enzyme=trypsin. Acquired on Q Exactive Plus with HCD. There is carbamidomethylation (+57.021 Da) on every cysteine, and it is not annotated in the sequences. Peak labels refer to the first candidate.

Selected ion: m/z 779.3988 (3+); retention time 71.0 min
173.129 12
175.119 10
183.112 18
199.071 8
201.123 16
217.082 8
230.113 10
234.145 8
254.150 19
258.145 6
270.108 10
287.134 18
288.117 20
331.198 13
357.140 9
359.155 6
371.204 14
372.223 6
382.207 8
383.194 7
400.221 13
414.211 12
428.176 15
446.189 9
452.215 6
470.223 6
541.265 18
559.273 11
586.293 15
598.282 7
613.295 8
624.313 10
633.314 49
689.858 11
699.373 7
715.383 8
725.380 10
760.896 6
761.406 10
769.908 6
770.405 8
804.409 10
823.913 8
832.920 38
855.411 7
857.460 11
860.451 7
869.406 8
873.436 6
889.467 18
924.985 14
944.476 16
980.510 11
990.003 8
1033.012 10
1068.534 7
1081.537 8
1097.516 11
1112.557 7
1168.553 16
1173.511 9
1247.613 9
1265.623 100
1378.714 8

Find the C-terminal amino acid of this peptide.
Lysine (K).

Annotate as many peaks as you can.
y2	234.145
y3	371.204
y5	586.293
y6	699.373
y7	770.405
y8	857.460
y9	944.476
y10	1081.537
y10 2+	541.265
y11	1168.553
y12	1265.623
y12 2+	633.314
y13	1378.714
y13 2+	689.858
y14 2+	725.380
y15 2+	760.896
y16 2+	804.409
y17 2+	832.920
y18 2+	889.467
y19 2+	924.985
y21 2+	1033.012
y22 2+	1068.534
b2	201.123
b6	559.273
y12-H2O	1247.613
y12-H2O 2+	624.313
y17-H2O 2+	823.913
y20-H2O 2+	980.510
b2-H2O	183.112
b3-H2O	254.150
b5-H2O	470.223
a2	173.129
int(SE-H2O)	199.071
int(SE)	217.082
int(SAA)	230.113
int(LGS)	258.145
int(ASE-H2O)	270.108
int(GSAA)	287.134
int(ASE)	288.117
int(ASEA)	359.155
int(AISQ)	400.221

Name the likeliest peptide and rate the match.
1) LSASEALGSAALPSHSSAISQHSK | 99%

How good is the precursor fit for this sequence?
Referenced to the computed m/z of 779.3995, the error is -1.0 ppm.